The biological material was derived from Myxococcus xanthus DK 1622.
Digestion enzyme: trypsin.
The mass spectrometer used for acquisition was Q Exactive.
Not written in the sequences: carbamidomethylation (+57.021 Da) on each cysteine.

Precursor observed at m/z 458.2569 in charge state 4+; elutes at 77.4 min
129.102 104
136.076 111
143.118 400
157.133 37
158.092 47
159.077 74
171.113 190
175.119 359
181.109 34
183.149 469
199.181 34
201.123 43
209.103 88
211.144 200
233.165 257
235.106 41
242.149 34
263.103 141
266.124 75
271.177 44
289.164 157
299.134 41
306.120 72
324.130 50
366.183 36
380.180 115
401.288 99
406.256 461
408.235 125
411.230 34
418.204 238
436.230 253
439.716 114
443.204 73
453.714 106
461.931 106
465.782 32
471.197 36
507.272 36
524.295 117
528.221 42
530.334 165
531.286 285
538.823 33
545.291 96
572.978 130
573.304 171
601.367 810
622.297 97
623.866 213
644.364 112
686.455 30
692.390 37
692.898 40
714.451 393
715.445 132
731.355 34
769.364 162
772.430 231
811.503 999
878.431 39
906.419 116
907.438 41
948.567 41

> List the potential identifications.
#1 LFDAHGLGAHPLAELLR (99%)

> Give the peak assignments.
y1-NH3 (158.092), y1 (175.119), internal AH-CO (181.109), internal PL-CO (183.149), internal AH (209.103), internal PL (211.144), a2 (233.165), internal FD-CO (235.106), internal FD (263.103), internal AHG (266.124), y2-NH3 (271.177), internal DAH (324.130), y3 (401.288), y7^2 (406.256), y13^3 (461.931), y8-H2O^2 (465.782), internal FDAH (471.197), y4 (530.334), y16^3 (572.978), y5 (601.367), y12^2 (623.866), y13^2 (692.390), y6 (714.451), y7 (811.503), y8 (948.567)
Another precursor seems to contribute: GLASASIGALLENR (3+), giving b2 (171.113), b3 (242.149), y2 (289.164), y3 (418.204), y4 (531.286), y7 (772.430)